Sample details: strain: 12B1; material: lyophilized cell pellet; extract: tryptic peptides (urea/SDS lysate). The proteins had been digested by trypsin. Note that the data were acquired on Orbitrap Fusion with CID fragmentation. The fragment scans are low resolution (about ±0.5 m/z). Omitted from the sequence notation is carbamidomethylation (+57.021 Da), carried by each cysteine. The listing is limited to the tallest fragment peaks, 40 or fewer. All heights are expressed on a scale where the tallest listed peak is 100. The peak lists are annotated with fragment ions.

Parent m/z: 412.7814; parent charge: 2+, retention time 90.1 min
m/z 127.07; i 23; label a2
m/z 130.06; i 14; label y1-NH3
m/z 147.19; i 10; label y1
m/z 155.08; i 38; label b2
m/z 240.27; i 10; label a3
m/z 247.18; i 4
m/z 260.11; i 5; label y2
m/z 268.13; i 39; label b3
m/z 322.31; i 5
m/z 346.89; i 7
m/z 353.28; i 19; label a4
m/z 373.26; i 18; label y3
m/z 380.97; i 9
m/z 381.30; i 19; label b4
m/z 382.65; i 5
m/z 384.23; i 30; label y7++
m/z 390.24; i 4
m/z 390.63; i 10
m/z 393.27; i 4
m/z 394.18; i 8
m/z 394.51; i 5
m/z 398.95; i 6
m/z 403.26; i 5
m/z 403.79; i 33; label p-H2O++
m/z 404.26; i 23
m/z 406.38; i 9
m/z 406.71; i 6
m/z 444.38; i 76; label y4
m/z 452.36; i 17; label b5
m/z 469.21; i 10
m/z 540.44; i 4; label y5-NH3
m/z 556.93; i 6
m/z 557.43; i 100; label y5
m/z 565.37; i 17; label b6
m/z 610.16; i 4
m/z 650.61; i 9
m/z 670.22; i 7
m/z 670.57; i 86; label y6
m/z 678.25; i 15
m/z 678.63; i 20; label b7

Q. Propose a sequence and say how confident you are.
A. GPLLALLK
Confidence: 99%

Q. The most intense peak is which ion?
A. You are looking at y5 at m/z 557.43, which corresponds to the last 5 residues (LALLK), charge 1+.